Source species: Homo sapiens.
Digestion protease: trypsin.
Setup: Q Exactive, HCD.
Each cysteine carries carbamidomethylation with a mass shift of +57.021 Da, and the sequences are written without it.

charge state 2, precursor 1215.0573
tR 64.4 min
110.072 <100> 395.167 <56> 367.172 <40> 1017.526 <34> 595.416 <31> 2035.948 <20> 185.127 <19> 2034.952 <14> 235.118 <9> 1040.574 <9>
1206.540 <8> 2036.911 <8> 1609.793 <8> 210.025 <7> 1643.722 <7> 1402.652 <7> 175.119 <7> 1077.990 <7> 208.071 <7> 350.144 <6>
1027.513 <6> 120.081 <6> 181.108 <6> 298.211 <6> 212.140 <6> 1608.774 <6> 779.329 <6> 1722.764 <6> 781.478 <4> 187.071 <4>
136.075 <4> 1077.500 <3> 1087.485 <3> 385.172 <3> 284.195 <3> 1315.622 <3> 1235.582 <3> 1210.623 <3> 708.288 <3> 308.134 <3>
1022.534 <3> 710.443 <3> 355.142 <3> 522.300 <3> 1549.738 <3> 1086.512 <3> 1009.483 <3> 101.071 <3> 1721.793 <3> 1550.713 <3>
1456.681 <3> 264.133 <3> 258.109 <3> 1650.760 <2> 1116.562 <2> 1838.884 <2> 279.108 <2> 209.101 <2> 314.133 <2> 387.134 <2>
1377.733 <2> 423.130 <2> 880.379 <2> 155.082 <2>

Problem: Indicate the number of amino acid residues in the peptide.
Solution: Residues: 22.

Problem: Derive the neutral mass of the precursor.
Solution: A neutral mass of 2428.100 Da follows from (m/z − 1.00728) × 2.

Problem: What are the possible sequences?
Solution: DAAHPSEATFSCDCVADALILR(+10)
Confidence: near certain, 99%
Other possibilities: none found

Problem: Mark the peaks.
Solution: imm(H) 110.072, imm(F) 120.081, int AH-CO 181.108, y1 185.127, b2 187.071, int AH 209.101, int HP 235.118, b3 258.109, y2 298.211, int PSE 314.133, a4 367.172, int PSEA 385.172, b4 395.167, y5 595.416, b7 708.288, y6 710.443, b8 779.329, y7 781.478, b9 880.379, y9 1040.574, y19-H2O²⁺ 1077.500, y19-NH3²⁺ 1077.990, y19²⁺ 1086.512, precursor-NH3²⁺ 1206.540, y11 1315.622, y12 1402.652, y13 1549.738, y14 1650.760, y18 2034.952, y18 13C 2035.948

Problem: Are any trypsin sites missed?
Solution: No missed cleavages.

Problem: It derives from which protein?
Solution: Non-homologous end-joining factor 1 (NHEJ1, Q9H9Q4), residues 86 to 107.

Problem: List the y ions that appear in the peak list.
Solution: y1, y2, y5, y6, y7, y9, y11, y12, y13, y14, y18 and y19.

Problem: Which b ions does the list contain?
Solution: b2, b3, b4, b7, b8 and b9.